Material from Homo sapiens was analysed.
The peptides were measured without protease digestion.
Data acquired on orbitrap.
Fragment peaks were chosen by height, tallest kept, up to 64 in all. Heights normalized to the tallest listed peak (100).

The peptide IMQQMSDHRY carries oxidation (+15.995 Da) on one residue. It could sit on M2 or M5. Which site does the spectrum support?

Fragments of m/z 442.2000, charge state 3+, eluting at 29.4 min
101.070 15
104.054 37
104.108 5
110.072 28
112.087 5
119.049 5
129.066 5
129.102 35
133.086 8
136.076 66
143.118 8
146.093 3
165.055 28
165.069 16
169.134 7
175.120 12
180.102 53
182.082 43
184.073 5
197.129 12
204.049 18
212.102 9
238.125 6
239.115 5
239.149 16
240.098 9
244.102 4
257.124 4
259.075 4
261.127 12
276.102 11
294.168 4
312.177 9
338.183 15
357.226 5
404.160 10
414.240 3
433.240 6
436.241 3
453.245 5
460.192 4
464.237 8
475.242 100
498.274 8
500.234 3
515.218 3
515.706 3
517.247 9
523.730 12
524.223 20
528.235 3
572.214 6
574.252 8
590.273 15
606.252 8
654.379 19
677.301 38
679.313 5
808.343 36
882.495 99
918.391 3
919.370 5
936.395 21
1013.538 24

The residue carrying it is M2: IM(+15.99)QQMSDHRY. Checked against b2 at 261.127, y6 at 808.343 and y7 at 936.395: M2 fits, no fit for M5.

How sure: 99%
Annotation: {"182.082": "y1", "338.183": "y2", "475.242": "y3", "238.125": "y3²⁺", "590.273": "y4", "677.301": "y5", "808.343": "y6", "936.395": "y7", "606.252": "y9²⁺", "261.127": "b2", "517.247": "b4", "918.391": "y7-H2O", "919.370": "y7-NH3", "460.192": "y7-NH3²⁺", "523.730": "y8-H2O²⁺", "524.223": "y8-NH3²⁺", "574.252": "y9-CH4SO²⁺", "197.129": "b2-CH4SO", "453.245": "b4-CH4SO", "257.124": "int. QQ", "276.102": "int. M(+15.99)Q", "294.168": "int. HR", "404.160": "int. M(+15.99)QQ", "101.070": "imm. Q", "104.054": "imm. M", "110.072": "imm. H", "112.087": "imm. R-NH3", "136.076": "imm. Y"}